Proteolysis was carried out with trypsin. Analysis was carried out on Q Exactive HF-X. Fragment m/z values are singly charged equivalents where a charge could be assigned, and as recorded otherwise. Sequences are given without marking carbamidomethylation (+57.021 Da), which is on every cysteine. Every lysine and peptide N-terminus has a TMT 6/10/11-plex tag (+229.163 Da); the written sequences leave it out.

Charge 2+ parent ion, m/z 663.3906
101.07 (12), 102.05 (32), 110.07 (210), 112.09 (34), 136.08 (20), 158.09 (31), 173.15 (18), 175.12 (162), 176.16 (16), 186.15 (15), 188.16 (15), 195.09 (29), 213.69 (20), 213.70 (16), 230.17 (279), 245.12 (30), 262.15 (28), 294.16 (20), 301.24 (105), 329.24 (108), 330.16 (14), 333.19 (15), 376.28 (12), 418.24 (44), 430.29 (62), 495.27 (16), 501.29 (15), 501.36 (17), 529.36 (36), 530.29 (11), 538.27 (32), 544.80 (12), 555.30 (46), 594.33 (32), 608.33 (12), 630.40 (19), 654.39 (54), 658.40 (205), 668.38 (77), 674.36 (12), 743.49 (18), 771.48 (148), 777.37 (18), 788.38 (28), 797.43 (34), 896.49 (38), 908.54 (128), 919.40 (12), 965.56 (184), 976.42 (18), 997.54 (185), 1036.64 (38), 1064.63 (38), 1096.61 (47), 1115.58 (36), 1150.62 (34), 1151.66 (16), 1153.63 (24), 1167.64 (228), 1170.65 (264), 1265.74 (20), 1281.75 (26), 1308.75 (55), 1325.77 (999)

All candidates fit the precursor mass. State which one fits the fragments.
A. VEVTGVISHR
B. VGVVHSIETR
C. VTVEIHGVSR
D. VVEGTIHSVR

Answer: C
Count the b and y ions that match: 6 for A, 4 for B, 17 for C and 5 for D.

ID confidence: 99%
Fragment annotation: p+ 1325.77 | whole tag 230.17 | imm. H 110.07 | b4+ 658.40 | y9+ 997.54 | b7+ 965.56 | y1+ 175.12 | b5+ 771.48 | b6+ 908.54 | b1+ 329.24 | a1+ 301.24 | y6+ 668.38 | b2+ 430.29 | p-H2O++ 654.39 | y5+ 555.30 | y4+ 418.24 | a8+ 1036.64 | b8+ 1064.63 | y8+ 896.49 | b3+ 529.36 | y7+ 797.43 | imm. R-NH3 112.09 | y5-NH3+ 538.27 | imm. E 102.05 | y1-NH3+ 158.09 | y2-NH3+ 245.12 | internal HG 195.09 | y2+ 262.15 | internal HGV 294.16 | a4+ 630.40 | a5+ 743.49 | a3+ 501.36 | b9+ 1151.66 | internal TVE 330.16